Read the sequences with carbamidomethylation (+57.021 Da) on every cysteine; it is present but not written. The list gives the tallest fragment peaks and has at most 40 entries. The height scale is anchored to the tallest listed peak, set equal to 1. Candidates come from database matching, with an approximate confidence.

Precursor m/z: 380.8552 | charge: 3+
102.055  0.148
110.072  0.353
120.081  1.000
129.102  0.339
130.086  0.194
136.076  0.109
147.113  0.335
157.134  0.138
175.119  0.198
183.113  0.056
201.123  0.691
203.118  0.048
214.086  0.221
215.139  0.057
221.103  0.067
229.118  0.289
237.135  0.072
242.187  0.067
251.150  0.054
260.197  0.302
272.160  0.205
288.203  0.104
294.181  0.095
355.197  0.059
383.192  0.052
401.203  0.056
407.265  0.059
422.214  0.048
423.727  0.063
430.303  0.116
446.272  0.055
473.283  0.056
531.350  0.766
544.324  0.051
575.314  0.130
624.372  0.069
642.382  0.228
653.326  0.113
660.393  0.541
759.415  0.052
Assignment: FM[Oxidation]SSQHLFK
Probability: 99%
Molecular formula: C52H77N13O14S; Share of listed intensity explained: 33%; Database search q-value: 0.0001; Protein match: Brefeldin A-inhibited guanine nucleotide-exchange protein 2 (Arfgef2, A2A5R2); Protein positions: 1612-1620; Species: Mus musculus
Explained peaks: 120.081 -> Imm-F | 110.072 -> Imm-H | 129.102 -> y(1)-H2O | 147.113 -> y(1) | 130.086 -> y(1)-NH3 | 294.181 -> y(2) | 423.727 -> y(7) 2+ | 407.265 -> y(3) | 759.415 -> y(6) | 544.324 -> y(4)

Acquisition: The sample is from Mus musculus. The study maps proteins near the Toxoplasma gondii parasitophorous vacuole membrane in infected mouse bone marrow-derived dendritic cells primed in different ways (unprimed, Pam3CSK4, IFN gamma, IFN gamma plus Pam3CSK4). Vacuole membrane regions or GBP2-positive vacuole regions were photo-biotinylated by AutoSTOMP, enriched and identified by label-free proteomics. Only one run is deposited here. Sample conditions: strain: T. gondii ME49 expressing GFP and luciferase; material: bone marrow-derived dendritic cells; treatment: Toxoplasma gondii infection; time: 2 h post-infection. Digestion was done with trypsin. The peptide ions were fragmented by HCD; the mass spectrometer was Q Exactive HF.